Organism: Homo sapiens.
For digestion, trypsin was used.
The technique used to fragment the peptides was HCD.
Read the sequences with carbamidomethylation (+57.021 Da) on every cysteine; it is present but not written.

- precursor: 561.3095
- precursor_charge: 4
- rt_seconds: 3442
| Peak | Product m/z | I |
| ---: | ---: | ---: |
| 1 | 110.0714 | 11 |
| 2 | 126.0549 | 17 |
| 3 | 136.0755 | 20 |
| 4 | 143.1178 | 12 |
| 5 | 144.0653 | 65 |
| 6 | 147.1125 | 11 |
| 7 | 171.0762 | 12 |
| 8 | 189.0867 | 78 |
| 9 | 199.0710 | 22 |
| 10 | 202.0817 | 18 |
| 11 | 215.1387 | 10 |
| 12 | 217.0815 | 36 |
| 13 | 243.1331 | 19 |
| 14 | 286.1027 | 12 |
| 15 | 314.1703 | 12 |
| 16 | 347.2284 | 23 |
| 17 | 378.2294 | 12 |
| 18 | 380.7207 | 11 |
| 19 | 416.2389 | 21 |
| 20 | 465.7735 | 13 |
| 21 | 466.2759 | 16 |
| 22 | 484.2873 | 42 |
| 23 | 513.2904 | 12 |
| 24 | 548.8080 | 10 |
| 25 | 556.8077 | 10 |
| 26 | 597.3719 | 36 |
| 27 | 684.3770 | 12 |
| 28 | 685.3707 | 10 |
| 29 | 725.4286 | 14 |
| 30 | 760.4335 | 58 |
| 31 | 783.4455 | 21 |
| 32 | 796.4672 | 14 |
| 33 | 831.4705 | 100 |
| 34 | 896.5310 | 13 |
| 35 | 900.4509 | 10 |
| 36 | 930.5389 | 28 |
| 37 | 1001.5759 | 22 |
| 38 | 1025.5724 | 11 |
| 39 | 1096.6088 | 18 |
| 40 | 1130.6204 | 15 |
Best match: DTSNVVRQVLEAVAYLHSLK - near certain
Mods: none
Chemical formula: C99H164N28O31
Calculated monoisotopic mass: 2241.2117 Da
Precursor mass error: -1.3 ppm
Protein: CaM kinase-like vesicle-associated protein (CAMKV, Q8NCB2)
Stretches of unproven order: D1-T2, S3-Q8, V9-L10, S18-L19
Peak annotations: 110.0714 = immonium H | 136.0755 = immonium Y | 147.1125 = y1 | 189.0867 = a2 | 199.0710 = b2-H2O | 202.0817 = internal SN | 215.1387 = internal LE-CO | 217.0815 = b2 | 243.1331 = internal LE | 286.1027 = b3-H2O | 314.1703 = internal LEA | 347.2284 = y3 | 380.7207 = y6++ | 416.2389 = y7++ | 465.7735 = y8++ | 466.2759 = y4-H2O | 484.2873 = y4 | 556.8077 = b10++ | 597.3719 = y5 | 760.4335 = y6 | 831.4705 = y7 | 900.4509 = b8 | 930.5389 = y8 | 1001.5759 = y9 | 1130.6204 = y10